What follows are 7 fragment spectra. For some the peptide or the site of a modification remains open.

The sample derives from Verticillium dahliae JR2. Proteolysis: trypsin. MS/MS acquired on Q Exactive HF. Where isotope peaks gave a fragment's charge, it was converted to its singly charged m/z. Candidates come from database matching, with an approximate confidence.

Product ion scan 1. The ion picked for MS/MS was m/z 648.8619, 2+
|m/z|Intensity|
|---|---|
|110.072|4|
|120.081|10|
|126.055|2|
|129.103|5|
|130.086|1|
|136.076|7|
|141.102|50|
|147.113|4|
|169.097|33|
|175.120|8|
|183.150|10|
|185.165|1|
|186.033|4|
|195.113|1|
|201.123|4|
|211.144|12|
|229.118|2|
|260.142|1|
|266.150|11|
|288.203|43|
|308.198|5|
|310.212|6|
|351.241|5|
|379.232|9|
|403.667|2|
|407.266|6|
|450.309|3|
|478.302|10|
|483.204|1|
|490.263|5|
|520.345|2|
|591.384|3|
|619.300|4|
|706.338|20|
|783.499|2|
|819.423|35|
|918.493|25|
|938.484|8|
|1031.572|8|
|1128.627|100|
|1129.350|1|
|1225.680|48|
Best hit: APPLVISESDLR [0.99]
Mass error: +0.6 ppm; Backbone bonds with an ion: 10 of 11
Labelled peaks: 1128.627 -> y(10), 141.102 -> a(2), 1225.680 -> y(11), 288.203 -> y(2), 819.423 -> y(7), 169.097 -> b(2), 918.493 -> y(8), 706.338 -> y(6), 211.144 -> int. PL, 266.150 -> b(3), 478.302 -> b(5), 183.150 -> int. PL-CO, 379.232 -> b(4), 1031.572 -> y(9), 175.120 -> y(1), 310.212 -> int. PLV, 407.266 -> int. PPLV, 351.241 -> a(4), 308.198 -> int. PPL, 490.263 -> y(4), 201.123 -> int. IS, 619.300 -> y(5), 450.309 -> a(5), 591.384 -> b(6), 229.118 -> int. DL, 195.113 -> int. PP

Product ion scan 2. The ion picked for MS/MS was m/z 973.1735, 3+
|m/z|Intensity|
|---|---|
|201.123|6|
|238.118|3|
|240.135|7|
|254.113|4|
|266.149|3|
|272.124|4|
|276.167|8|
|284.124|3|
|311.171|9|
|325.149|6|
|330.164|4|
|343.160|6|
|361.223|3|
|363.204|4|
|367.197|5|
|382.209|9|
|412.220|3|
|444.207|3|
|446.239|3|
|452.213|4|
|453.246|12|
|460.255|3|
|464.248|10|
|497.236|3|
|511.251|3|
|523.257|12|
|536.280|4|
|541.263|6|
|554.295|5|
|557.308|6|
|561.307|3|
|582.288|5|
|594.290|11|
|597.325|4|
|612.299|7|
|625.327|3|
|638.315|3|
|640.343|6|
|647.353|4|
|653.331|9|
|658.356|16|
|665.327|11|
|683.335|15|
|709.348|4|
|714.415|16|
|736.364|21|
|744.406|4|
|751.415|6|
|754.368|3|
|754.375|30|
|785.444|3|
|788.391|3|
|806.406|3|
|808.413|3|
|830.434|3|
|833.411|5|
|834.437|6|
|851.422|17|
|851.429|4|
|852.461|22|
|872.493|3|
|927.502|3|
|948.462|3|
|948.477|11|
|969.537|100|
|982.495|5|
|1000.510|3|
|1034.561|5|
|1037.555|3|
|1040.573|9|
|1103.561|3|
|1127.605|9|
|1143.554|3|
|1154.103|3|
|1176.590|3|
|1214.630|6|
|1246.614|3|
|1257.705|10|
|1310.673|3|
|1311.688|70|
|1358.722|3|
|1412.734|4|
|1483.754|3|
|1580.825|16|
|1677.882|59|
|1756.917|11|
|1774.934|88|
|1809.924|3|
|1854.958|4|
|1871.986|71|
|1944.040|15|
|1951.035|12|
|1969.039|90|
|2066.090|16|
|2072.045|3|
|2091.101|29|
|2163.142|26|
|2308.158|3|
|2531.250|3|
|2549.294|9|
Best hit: EATPAAAAAPPPPPPPATPSSAPSAPLVETR selected as M+1 [0.99]
Backbone bonds with an ion: 19 of 30
Labelled peaks: 969.537 -> y(9), 1969.039 -> y(20), 1774.934 -> y(18), 1871.986 -> y(19), 1311.688 -> y(13), 1677.882 -> y(17), 754.375 -> b(9), 2163.142 -> y(22), 736.364 -> b(9)-H2O, 714.415 -> y(6), 1580.825 -> y(16), 2066.090 -> y(21), 683.335 -> b(8), 523.257 -> b(6)-H2O, 1951.035 -> y(20)-H2O, 453.246 -> int. PAAAAA, 948.477 -> b(11), 665.327 -> b(8)-H2O, 1756.917 -> y(18)-H2O, 594.290 -> b(7)-H2O, 464.248 -> int. PPPAT, 1040.573 -> y(10), 311.171 -> int. PAAA, 1127.605 -> y(11), 382.209 -> int. PAAAA, 276.167 -> y(2), 612.299 -> b(7), 240.135 -> int. PAA, 1214.630 -> y(12), 557.308 -> int. PPPPPA, 343.160 -> int. PSSA, 541.263 -> b(6), 833.411 -> b(10)-H2O, 367.197 -> int. PPAT, 254.113 -> int. PSS-H2O, 452.213 -> b(5)-H2O, 272.124 -> int. PSS, 851.429 -> b(10), 1854.958 -> y(19)-NH3, 363.204 -> int. APPP, 1412.734 -> y(14), 330.164 -> int. VET, 1358.722 -> y(29) 2+, 561.307 -> int. PPPPAT, 830.434 -> y(17)-H2O 2+, 284.124 -> b(3)-H2O, 266.149 -> int. APP, 460.255 -> int. PPPPA

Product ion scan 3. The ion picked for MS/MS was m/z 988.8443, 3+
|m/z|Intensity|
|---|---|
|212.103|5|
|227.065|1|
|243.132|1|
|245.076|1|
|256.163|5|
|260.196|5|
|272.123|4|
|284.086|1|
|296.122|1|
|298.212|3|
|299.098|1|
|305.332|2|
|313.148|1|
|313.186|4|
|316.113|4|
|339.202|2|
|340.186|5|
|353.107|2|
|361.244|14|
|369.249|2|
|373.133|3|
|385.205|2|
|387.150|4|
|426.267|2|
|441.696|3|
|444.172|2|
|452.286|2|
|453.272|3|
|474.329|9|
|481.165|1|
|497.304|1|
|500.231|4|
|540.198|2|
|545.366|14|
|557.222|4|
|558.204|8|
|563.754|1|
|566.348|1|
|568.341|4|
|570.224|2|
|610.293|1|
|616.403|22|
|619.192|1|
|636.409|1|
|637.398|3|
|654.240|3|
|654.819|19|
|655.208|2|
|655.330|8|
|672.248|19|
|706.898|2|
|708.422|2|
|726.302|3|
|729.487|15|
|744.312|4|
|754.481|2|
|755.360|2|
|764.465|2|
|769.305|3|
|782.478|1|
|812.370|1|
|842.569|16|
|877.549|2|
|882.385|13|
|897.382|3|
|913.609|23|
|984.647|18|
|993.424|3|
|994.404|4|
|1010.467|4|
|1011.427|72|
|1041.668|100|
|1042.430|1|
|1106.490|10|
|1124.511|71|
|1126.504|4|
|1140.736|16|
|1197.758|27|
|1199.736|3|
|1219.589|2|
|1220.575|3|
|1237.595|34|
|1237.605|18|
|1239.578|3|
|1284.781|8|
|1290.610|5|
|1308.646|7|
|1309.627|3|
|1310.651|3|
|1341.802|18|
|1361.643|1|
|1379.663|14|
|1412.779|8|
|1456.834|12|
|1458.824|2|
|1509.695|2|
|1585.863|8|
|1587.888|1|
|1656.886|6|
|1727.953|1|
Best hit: NPTDEDPIEILAAEDGSGVGAALIAALTLK [0.90]
Mass error: -7.7 ppm; Backbone bonds with an ion: 25 of 29
Labelled peaks: 1041.668 -> y(11), 1011.427 -> b(9), 1124.511 -> b(10), 1237.595 -> b(11), 1197.758 -> y(13), 913.609 -> y(9), 616.403 -> y(6), 672.248 -> b(6), 1341.802 -> y(15), 984.647 -> y(10), 842.569 -> y(8), 1140.736 -> y(12), 729.487 -> y(7), 1379.663 -> b(13), 361.244 -> y(3), 545.366 -> y(5), 882.385 -> b(8), 1456.834 -> y(16), 474.329 -> y(4), 1284.781 -> y(14), 558.204 -> int. PTDED, 260.196 -> y(2), 340.186 -> int. PIE, 256.163 -> int. LAA, 1290.610 -> b(12)-H2O, 212.103 -> b(2), 316.113 -> int. AED, 387.150 -> int. AAED, 557.222 -> b(5), 272.123 -> int. AAE, 313.186 -> int. GAAL, 994.404 -> b(9)-NH3, 298.212 -> int. ILA, 769.305 -> b(7), 453.272 -> int. PIEI, 993.424 -> b(9)-H2O, 373.133 -> int. AEDG, 654.240 -> b(6)-H2O, 1220.575 -> b(11)-NH3, 540.198 -> b(5)-NH3, 1219.589 -> b(11)-H2O, 369.249 -> int. ILAA, 296.122 -> b(3)-NH3, 313.148 -> b(3), 243.132 -> int. IE, 227.065 -> int. DE-H2O, 245.076 -> int. DE, 1727.953 -> y(19)

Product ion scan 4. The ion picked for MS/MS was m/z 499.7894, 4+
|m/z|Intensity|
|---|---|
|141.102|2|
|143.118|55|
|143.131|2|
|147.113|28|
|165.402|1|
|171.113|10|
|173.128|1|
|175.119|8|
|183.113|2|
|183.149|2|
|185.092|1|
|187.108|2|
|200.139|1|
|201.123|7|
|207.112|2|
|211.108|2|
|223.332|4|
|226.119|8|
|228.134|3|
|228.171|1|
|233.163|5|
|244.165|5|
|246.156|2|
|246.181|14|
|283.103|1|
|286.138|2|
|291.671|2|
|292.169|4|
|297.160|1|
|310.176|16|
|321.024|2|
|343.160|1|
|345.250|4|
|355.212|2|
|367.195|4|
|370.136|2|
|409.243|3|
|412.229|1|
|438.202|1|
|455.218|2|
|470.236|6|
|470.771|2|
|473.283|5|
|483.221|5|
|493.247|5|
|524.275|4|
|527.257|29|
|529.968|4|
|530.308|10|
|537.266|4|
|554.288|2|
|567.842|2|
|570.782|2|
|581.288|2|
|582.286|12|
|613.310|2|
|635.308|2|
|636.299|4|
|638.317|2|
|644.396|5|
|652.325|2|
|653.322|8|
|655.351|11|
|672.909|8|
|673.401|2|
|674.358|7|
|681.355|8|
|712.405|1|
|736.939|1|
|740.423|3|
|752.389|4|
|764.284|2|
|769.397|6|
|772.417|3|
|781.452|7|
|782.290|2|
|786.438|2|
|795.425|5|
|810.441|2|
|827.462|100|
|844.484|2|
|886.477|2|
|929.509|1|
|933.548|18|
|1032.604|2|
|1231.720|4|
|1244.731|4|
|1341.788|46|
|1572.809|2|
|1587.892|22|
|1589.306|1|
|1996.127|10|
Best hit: [Carbamidomethyl]-RPTDKPLRLPLQDVYK [0.70]; alternatively another sequence or form [0.30]
Labelled peaks: 1341.788 -> y(11), 527.257 -> b(4), 147.113 -> y(1), 1587.892 -> b(13), 310.176 -> y(2), 655.351 -> b(5), 1996.127 -> prec, 672.909 -> b(11) 2+, 524.275 -> y(4), 529.968 -> b(13) 3+, 1244.731 -> y(10), 1231.720 -> b(10), 409.243 -> y(3), 567.842 -> b(9) 2+, 652.325 -> y(5), 635.308 -> y(5)-NH3, 412.229 -> b(3), 343.160 -> int. QDV, 736.939 -> b(12) 2+

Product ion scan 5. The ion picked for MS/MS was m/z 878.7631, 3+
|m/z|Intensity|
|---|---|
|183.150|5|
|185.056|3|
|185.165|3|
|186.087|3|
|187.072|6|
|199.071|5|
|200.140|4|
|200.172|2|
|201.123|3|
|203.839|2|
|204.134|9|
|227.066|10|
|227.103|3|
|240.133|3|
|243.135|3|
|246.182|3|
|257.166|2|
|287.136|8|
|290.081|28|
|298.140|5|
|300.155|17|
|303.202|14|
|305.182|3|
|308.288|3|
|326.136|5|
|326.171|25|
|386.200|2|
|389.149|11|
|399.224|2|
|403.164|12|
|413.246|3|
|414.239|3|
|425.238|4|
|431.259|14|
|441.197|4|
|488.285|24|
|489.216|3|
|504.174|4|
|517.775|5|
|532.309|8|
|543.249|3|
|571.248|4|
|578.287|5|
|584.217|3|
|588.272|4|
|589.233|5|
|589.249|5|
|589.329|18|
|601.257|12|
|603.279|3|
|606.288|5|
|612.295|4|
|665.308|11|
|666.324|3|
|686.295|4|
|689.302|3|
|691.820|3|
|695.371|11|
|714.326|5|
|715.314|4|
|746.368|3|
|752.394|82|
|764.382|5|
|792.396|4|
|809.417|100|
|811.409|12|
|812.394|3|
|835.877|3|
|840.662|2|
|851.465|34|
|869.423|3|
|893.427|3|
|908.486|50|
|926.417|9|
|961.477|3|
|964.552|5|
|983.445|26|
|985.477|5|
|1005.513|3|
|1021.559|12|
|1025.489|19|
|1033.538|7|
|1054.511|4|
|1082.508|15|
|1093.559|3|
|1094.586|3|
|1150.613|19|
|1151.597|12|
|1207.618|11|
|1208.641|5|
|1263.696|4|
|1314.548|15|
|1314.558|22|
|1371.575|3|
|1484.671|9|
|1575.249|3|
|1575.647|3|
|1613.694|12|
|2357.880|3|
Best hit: not identified

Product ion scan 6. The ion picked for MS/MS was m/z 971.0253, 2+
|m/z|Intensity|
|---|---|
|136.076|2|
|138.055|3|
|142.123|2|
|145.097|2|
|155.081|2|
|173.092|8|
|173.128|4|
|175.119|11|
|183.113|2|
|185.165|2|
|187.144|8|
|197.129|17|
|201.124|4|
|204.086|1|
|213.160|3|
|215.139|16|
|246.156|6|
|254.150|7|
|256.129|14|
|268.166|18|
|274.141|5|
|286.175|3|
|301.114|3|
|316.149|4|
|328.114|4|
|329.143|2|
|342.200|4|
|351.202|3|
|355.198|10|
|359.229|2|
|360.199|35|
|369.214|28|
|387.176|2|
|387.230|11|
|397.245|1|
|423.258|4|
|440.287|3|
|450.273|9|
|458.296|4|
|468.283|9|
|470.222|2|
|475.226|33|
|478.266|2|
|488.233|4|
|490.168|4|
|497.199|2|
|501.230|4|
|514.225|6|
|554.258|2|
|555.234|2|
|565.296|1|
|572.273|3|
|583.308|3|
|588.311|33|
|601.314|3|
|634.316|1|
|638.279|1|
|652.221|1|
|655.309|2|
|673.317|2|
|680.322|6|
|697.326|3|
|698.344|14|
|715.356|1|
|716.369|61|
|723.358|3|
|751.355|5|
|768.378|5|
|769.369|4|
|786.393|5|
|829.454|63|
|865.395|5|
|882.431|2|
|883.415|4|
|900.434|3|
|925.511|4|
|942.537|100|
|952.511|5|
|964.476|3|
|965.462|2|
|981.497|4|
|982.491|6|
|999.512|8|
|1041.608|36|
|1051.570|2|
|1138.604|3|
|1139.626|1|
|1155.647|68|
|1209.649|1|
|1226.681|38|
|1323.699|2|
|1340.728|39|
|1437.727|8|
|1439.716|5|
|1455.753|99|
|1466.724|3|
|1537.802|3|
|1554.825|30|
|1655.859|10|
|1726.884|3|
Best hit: LTATVDNANVLLQIDNAR [0.99]
Mass error: +1.7 ppm; Backbone bonds with an ion: 16 of 17
Labelled peaks: 942.537 -> y(8), 1455.753 -> y(13), 1155.647 -> y(10), 829.454 -> y(7), 716.369 -> y(6), 1340.728 -> y(12), 1226.681 -> y(11), 1041.608 -> y(9), 360.199 -> y(3), 588.311 -> y(5), 475.226 -> y(4), 1554.825 -> y(14), 369.214 -> b(4)-H2O, 268.166 -> b(3)-H2O, 197.129 -> b(2)-H2O, 215.139 -> b(2), 256.129 -> int. TAT-H2O, 175.119 -> y(1), 1655.859 -> y(15), 468.283 -> b(5)-H2O, 999.512 -> b(10), 187.144 -> a(2), 173.092 -> int. TA, 246.156 -> y(2), 982.491 -> b(10)-NH3, 274.141 -> int. TAT, 786.393 -> b(8), 769.369 -> b(8)-NH3, 981.497 -> b(10)-H2O, 925.511 -> y(8)-NH3, 173.128 -> int. TV-CO, 883.415 -> b(9)-NH3, 201.124 -> int. TV, 316.149 -> int. TVD, 440.287 -> int. NVLL, 583.308 -> b(6)-H2O, 601.314 -> b(6), 286.175 -> b(3), 1537.802 -> y(14)-NH3, 900.434 -> b(9), 301.114 -> int. DNA, 213.160 -> int. VL, 1323.699 -> y(12)-NH3, 329.143 -> int. VDN, 155.081 -> int. TA-H2O, 183.113 -> int. TV-H2O, 145.097 -> int. TA-CO, 882.431 -> b(9)-H2O, 185.165 -> int. VL-CO, 1209.649 -> y(11)-NH3, 715.356 -> b(7)

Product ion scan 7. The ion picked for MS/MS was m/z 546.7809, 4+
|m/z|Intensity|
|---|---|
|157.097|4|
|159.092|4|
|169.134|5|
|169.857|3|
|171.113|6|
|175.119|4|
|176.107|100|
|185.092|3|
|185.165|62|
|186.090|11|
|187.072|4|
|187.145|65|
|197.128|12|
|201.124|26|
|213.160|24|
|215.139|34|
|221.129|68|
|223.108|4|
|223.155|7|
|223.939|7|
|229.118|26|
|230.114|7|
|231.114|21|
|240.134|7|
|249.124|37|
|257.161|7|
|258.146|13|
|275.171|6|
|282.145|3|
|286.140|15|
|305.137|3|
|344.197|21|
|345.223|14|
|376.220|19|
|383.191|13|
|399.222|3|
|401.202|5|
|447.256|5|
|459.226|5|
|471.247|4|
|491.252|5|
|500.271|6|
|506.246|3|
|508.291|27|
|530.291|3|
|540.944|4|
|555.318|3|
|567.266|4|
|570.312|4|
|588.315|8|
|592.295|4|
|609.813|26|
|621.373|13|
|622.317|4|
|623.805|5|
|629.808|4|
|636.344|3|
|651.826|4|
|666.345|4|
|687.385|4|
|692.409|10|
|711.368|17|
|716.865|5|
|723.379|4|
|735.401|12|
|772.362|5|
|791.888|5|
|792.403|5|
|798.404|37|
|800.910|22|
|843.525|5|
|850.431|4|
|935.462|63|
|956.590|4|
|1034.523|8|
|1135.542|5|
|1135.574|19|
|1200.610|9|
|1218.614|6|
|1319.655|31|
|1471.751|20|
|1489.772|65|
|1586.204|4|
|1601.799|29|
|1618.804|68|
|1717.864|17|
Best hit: HHLTVVGATSGDTGSAAIYGLR selected as M+1 [0.75]; alternatively another sequence or form [0.25]
Labelled peaks: 798.404 -> y(17) 2+, 508.291 -> y(4), 344.197 -> b(6) 2+, 711.368 -> y(15)-H2O 2+, 345.223 -> y(3), 621.373 -> y(5), 692.409 -> y(6), 588.315 -> b(5), 491.252 -> y(4)-NH3, 175.119 -> y(1), 687.385 -> b(6), 629.808 -> b(13)-H2O 2+, 471.247 -> b(4)-H2O, 570.312 -> b(5)-H2O, 399.222 -> b(8)-H2O 2+